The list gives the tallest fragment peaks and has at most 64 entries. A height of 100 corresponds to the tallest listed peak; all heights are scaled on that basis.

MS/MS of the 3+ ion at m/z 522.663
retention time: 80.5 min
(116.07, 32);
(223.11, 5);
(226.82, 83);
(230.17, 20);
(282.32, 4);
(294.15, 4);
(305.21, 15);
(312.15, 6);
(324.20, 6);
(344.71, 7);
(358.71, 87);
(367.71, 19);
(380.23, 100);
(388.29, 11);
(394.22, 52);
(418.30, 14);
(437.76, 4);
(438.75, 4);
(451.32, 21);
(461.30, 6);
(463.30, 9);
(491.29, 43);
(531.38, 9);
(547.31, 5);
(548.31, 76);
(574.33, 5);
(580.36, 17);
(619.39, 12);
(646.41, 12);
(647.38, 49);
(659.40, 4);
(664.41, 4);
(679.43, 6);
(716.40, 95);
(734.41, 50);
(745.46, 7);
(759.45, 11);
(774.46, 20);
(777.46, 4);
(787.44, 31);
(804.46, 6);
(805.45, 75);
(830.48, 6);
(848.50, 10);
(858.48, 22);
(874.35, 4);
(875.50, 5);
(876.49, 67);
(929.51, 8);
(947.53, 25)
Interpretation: [TMTpro]-IIDQLVEK[TMTpro] (strong)
Modified residues: a TMTpro tag on the N-terminus and a TMTpro tag on K8; Calculated monoisotopic mass: 1564.9685 Da; Intensity explained: 10%; Observed mass: 1564.967 Da; Order not fixed by the main ion series: none
What each peak is: y1 = 451.32; b4 = 774.46; y2 = 580.36; tag ion = 305.21; b1 = 418.30; b3 = 646.41; b2 = 531.38; y3 = 679.43

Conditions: Digestion: trypsin. Acquisition instrument: Orbitrap Fusion Lumos.